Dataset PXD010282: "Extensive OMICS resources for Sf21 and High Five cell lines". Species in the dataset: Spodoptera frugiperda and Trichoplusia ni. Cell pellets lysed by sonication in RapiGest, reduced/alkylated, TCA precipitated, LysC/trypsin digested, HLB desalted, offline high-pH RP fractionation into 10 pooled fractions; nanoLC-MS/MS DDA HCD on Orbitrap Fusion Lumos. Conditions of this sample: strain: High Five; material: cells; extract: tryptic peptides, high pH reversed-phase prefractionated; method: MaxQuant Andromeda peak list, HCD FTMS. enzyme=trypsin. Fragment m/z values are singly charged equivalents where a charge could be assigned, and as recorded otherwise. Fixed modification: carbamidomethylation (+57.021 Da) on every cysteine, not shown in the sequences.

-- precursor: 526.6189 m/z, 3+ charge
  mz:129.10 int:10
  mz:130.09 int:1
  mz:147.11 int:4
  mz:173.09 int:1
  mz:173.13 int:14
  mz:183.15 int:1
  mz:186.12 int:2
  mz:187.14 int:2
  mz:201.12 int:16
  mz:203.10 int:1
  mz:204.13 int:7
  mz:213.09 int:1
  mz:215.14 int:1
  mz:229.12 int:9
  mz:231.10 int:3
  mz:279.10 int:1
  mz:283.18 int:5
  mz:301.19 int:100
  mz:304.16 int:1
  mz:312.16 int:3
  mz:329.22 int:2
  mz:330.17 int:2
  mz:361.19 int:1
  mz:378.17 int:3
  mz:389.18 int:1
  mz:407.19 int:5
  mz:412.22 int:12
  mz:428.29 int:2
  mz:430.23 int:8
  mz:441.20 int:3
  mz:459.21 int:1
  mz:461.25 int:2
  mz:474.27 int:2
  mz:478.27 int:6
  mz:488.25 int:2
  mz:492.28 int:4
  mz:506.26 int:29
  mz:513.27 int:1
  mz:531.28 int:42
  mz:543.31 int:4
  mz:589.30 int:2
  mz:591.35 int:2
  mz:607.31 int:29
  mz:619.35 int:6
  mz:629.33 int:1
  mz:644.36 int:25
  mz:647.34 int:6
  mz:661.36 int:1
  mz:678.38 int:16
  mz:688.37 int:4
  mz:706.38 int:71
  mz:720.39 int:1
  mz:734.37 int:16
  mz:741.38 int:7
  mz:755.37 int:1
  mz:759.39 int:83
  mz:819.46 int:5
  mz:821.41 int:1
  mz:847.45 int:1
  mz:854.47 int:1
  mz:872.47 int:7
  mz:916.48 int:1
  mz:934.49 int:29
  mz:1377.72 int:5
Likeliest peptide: SIKYDVIDITEPGK
Confidence: confident, 99%
PTMs: none
Calculated mass: 1576.8348 Da
Intensity explained: 90%
Cleavages seen: 12 of 13
Source protein: SH3 domain-binding glutamic acid-rich protein homolog (LOC113495051, A0A7E5VMD0)
Residues: 31-44
Order not shown by the fragments: S1-I2
Peaks accounted for:
* 301.19 = y3
* 759.39 = y7
* 706.38 = b6
* 531.28 = y5
* 506.26 = internal KYDV
* 607.31 = b5
* 934.49 = b8
* 644.36 = y6
* 201.12 = b2
* 678.38 = a6
* 173.13 = a2
* 412.22 = y4-H2O
* 129.10 = y1-H2O
* 229.12 = internal ID
* 430.23 = y4
* 204.13 = y2
* 872.47 = y8
* 741.38 = y7-H2O
* 407.19 = internal KYD
* 819.46 = b7
* 1377.72 = y12
* 283.18 = y3-H2O
* 147.11 = y1
* 688.37 = b6-H2O
* 492.28 = b4
* 312.16 = internal DIT-H2O
* 231.10 = internal TE
* 378.17 = internal YDV
* 330.17 = internal DIT
* 589.30 = b5-H2O
* 187.14 = internal IT-CO
* 186.12 = y2-H2O
* 329.22 = b3
* 474.27 = b4-H2O
* 513.27 = y5-H2O
* 304.16 = b5 2+
* 215.14 = internal IT
* 279.10 = internal YD
* 213.09 = internal TE-H2O
* 459.21 = internal DITE
* 916.48 = b8-H2O
* 854.47 = y8-H2O
* 203.10 = internal TE-CO
* 130.09 = y1-NH3